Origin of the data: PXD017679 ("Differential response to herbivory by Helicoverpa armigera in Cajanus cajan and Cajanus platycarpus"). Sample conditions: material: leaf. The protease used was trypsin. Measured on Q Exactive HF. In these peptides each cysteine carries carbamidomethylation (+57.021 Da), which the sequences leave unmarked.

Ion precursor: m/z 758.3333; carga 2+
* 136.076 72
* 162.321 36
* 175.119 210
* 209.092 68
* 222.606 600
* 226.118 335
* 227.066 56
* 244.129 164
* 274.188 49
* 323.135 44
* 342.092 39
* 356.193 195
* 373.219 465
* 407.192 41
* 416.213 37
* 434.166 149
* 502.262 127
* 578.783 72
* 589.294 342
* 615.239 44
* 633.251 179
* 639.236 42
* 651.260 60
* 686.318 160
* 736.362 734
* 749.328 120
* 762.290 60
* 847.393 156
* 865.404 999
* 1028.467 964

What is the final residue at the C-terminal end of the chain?
R (arginine).

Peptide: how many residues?
A total of 12 residues.

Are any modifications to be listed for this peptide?
No, none.

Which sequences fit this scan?
- EDDKYEFSEPTR [almost certain]

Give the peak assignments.
  865.404 y7
  1028.467 y8
  736.362 y6
  373.219 y3
  589.294 y5
  175.119 y1
  356.193 y3-NH3
  633.251 b5-H2O
  244.129 int DK
  847.393 y7-H2O
  502.262 y4
  749.328 precursor-H2O²⁺
  578.783 y9²⁺
  136.076 immonium Y
  762.290 b6-H2O
  651.260 b5
  227.066 b2-H2O
  407.192 int DKY
  342.092 b3-H2O